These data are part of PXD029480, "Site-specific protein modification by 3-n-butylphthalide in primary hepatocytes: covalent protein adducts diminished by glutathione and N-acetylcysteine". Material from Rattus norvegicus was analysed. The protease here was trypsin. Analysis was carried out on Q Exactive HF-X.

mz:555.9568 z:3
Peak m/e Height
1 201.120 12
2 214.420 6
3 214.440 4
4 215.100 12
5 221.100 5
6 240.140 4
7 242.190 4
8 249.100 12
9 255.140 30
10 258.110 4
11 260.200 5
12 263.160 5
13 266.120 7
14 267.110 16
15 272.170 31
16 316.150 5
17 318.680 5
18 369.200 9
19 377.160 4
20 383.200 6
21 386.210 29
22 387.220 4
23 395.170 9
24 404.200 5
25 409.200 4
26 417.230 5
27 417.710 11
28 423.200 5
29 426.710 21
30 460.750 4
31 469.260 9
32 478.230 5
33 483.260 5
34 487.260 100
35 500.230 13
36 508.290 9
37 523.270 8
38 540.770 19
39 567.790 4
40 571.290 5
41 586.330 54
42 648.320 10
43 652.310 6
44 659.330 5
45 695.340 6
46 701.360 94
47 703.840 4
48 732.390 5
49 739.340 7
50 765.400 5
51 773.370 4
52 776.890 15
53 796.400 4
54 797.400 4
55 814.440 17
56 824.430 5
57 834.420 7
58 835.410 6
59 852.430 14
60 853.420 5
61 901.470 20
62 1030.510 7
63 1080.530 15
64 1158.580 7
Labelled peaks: 487.260: y4 | 701.360: y6 | 586.330: y5 | 272.170: y2 | 386.210: y3 | 426.710: b7(2+) | 901.470: y8 | 540.770: b9(2+) | 814.440: y7 | 267.110: int. EH | 1080.530: b9 | 776.890: y13(2+) | 852.430: b7 | 249.100: int. EH-H2O | 417.710: b7-H2O(2+) | 648.320: y11(2+) | 395.170: int. EHQ | 469.260: y4-H2O | 508.290: b4 | 834.420: b7-H2O | 1158.580: y10 | 1030.510: y9 | 835.410: b7-NH3 | 383.200: b6(2+) | 318.680: b5(2+) | 316.150: int. SLD | 483.260: b8(2+) | 824.430: a7 | 765.400: b6 | 703.840: y12-H2O(2+) | 797.400: y7-NH3 | 377.160: int. EHQ-H2O | 242.190: b2 | 258.110: int. QE
ID: IKEHQESLDVTNPR 0.99
Formula: C70H116N22O25
Monoisotopic mass: 1664.8482 Da
Precursor mass error: +0.2 ppm
Matched intensity: 74%
Bond coverage: 12 of 13
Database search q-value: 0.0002
Neutral mass: 1664.849 Da